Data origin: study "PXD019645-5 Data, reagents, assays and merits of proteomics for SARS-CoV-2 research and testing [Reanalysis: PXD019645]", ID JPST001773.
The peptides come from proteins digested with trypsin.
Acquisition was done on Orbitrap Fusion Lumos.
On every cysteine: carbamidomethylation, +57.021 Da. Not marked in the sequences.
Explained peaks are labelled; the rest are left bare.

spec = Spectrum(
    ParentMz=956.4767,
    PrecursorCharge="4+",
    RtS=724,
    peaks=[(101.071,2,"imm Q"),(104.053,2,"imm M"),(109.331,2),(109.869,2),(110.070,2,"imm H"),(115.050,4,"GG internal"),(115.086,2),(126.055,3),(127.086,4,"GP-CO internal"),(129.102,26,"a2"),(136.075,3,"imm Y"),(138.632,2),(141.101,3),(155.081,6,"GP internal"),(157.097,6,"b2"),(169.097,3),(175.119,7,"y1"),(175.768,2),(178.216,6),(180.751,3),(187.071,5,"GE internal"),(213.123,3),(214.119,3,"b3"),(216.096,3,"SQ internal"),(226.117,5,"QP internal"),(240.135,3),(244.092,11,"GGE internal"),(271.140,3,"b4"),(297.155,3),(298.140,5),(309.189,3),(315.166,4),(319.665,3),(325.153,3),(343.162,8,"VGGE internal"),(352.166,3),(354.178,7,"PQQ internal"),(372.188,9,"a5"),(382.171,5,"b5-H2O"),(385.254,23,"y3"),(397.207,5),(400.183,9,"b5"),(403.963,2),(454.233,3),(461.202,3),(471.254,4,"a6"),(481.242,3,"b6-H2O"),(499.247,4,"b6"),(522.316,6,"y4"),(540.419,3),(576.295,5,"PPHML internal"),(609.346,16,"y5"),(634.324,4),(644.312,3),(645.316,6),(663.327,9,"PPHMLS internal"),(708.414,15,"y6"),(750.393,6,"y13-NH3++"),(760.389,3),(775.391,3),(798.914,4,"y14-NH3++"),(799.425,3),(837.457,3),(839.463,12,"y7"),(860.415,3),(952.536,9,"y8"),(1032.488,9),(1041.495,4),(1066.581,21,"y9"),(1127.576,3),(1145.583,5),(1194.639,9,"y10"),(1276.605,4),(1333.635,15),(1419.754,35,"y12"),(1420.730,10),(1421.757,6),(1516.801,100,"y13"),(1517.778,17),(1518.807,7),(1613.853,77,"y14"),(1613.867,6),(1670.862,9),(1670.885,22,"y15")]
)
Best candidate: GVGGEVYSQPPHMLSPQGSLMGPPPQQNLMVSHPLR
Assignment confidence: 99%
Formula: C167H264N48O49S3
Monoisotopic mass: 3821.8804 Da
Mass error: -0.7 ppm
Matched intensity: 72%
Neutral mass: 3821.878 Da
Residues whose order the peaks leave open: G1-V2, Y7-M21, P25-Q26, P34-L35